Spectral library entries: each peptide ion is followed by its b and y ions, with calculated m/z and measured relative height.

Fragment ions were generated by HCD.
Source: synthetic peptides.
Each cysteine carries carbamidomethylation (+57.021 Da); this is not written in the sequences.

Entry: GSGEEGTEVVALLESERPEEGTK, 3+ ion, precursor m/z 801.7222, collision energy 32
145.061 18 b2
147.113 15 y1
202.082 8 b3
248.160 5 y2
305.182 21 y3
331.125 20 b4
408.714 2 y7^2
434.225 15 y4
460.167 8 b5
516.751 8 y9^2
517.189 2 b6
581.273 9 y10^2
618.237 2 b7
637.815 23 y11^2
660.320 24 y6
694.357 30 y12^2
729.875 78 y13^2
747.279 2 b8
779.410 100 y14^2
816.421 19 y7
828.944 73 y15^2
846.348 2 b9
893.465 55 y16^2
943.989 31 y17^2
945.464 11 y8
972.500 99 y18^2
1016.453 2 b11
1032.496 42 y9
1037.021 55 y19^2
1101.542 7 y20^2
1130.053 12 y21^2
1161.538 69 y10
1274.622 68 y11
1387.706 44 y12
1458.743 60 y13
1557.812 29 y14
1656.880 6 y15

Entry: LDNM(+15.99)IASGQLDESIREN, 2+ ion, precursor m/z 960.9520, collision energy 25
229.118 3 b2
343.161 17 b3
418.204 51 y3
490.197 72 b4
531.289 13 y4
603.281 38 b5
618.321 34 y5
674.318 26 b6
747.363 28 y6
761.350 10 b7
789.875 7 y14^2
818.371 5 b8
830.404 9 b15^2
846.896 16 y15^2
862.390 43 y7
894.925 24 b16^2
904.410 3 y16^2
946.430 14 b9
975.474 38 y8
1059.514 13 b10
1103.533 15 y9
1160.554 52 y10
1174.541 6 b11
1247.586 94 y11
1303.583 7 b12
1318.623 100 y12
1390.615 2 b13
1431.707 22 y13
1503.700 2 b14

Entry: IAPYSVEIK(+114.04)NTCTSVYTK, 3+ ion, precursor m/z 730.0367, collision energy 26
147.113 15 y1
185.128 45 b2
248.160 8 y2
411.224 27 y3
510.292 7 y4
597.324 12 y5
615.330 7 b10^2
658.319 17 y10^2
698.372 20 y6
714.861 12 y11^2
779.383 7 y12^2
828.917 8 y13^2
858.403 32 y7
872.433 50 y14^2
953.964 23 y15^2
959.450 25 y8
1002.491 100 y16^2
1038.009 13 y17^2
1073.493 30 y9
1315.631 12 y10

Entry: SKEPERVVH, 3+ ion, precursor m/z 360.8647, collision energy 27
156.077 100 y1
216.134 9 b2
255.145 4 y2
255.661 3 y4^2
286.140 2 b5^2
345.177 6 b3
354.214 2 y3
364.190 2 b6^2
368.709 48 y6^2
433.230 22 y7^2
463.259 9 b8^2
497.277 7 y8^2
510.315 4 y4
639.357 3 y5
727.373 2 b6
736.410 11 y6
865.453 2 y7

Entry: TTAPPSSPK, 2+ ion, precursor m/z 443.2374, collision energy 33
147.113 10 y1
203.103 16 b2
244.166 13 y2
258.145 2 y5^2
306.671 38 y6^2
331.198 5 y3
418.230 4 y4
515.282 38 y5
612.335 100 y6
683.372 43 y7
784.420 6 y8

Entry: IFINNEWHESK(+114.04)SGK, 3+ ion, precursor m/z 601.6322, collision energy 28
147.113 2 y1
204.134 3 y2
261.160 28 b2
291.166 5 y3
374.244 1 b3
443.723 2 y7^2
533.304 2 y4
536.762 4 y8^2
601.283 2 y9^2
602.330 12 b5
620.336 5 y5
658.305 11 y10^2
715.326 44 y11^2
731.372 1 b6
749.379 9 y6
771.868 100 y12^2
845.403 49 y13^2
886.438 11 y7
1072.517 8 y8
1201.560 2 y9
1315.603 2 y10

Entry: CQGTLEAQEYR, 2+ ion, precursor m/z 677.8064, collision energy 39
175.119 77 y1
289.096 36 b2
338.182 69 y2
346.118 17 b3
447.166 4 b4
467.225 14 y3
595.283 13 y4
666.321 76 y5
795.363 53 y6
908.447 40 y7
1009.495 19 y8
1066.516 100 y9

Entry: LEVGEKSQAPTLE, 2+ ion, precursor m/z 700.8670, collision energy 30
148.060 79 y1
243.134 100 b2
261.145 53 y2
342.202 11 b3
362.192 6 y3
399.224 4 b4
459.245 69 y4
471.748 4 b9^2
520.275 5 b10^2
528.266 14 b5
530.282 14 y5
570.798 14 b11^2
579.804 2 y11^2
656.361 7 b6
743.393 4 b7
871.452 12 b8
873.468 6 y8
942.489 48 b9
1002.510 3 y9
1039.542 3 b10
1059.532 17 y10
1140.589 19 b11
1158.600 14 y11
1253.674 3 b12
1287.643 6 y12

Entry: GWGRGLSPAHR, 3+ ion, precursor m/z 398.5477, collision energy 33
156.593 2 y2^2
175.119 48 y1
240.638 33 y4^2
244.108 10 b2
284.154 5 y5^2
312.178 25 y2
383.215 46 y3
447.257 2 y8^2
457.231 5 b4
475.768 100 y9^2
480.268 70 y4
514.252 5 b5
567.300 14 y5
568.807 4 y10^2
627.336 11 b6
680.384 1 y6
714.368 11 b7
737.405 7 y7

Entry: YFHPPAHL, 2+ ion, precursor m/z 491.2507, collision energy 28
132.102 2 y1
267.655 5 y5^2
269.161 7 y2
311.139 3 b2
336.185 44 y6^2
340.198 2 y3
409.719 4 y7^2
425.703 9 b7^2
437.251 9 y4
448.198 44 b3
534.303 100 y5
671.362 11 y6
713.341 10 b6
850.399 2 b7